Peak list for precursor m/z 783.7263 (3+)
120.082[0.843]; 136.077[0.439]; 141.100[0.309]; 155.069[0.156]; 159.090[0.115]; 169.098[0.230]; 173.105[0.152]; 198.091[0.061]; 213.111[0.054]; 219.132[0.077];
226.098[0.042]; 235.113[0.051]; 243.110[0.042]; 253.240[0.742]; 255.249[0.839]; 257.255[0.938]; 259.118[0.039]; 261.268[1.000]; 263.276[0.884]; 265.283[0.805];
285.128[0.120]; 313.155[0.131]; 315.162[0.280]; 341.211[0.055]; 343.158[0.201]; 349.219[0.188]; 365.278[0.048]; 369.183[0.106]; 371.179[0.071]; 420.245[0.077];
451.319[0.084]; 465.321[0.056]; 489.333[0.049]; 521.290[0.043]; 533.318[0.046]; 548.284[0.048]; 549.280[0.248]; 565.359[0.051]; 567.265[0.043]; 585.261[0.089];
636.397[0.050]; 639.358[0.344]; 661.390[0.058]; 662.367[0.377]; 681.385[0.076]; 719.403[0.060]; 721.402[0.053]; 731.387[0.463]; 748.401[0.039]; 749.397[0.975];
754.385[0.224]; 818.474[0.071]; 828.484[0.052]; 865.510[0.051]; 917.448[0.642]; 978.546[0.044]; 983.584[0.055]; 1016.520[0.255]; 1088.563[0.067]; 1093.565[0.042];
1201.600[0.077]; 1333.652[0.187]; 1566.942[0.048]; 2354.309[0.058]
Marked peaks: 639.36 -> y5, 754.39 -> y6 +D, 917.45 -> y7 +Y, 1016.52 -> y8 +V, 1201.60 -> y10 +NA, 420.25 -> b1 +(+304.21)-D, 549.28 -> b2 +E, 662.37 -> b3 +L, 749.40 -> b4 +S, 1333.65 -> b11, 369.18 -> y6-NH3²⁺, 731.39 -> b4-H2O, 521.29 -> a2, 721.40 -> a4, 243.11 -> int GNA, 343.16 -> int SPAS, 120.08 -> Imm-F, 136.08 -> Imm-Y
Peptide matches:
1. (+304.21)-DELSPASSGNAVYDFFIGR: secure, 99%
Modified residues: a TMTpro tag on the N-terminus
Chemical formula: C99[13C]7H158N24[15N]2O34
Theoretical neutral mass: 2348.1609 Da
Backbone bonds with an ion: 9 of 18
Observed mass: 2348.157 Da
Stretches of unproven order: P5-G9, N10-A11, F15-R19

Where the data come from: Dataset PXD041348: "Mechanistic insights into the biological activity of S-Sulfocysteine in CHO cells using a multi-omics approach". Species of origin: Cricetulus griseus. Experimental condition: run type: fraction series; strain: CHO-K1 GS; material: cells; extract: tryptic peptides, high pH reversed-phase fraction; fraction: fraction 3. Proteins were proteolysed with trypsin. Mass spectrometer: timsTOF Pro.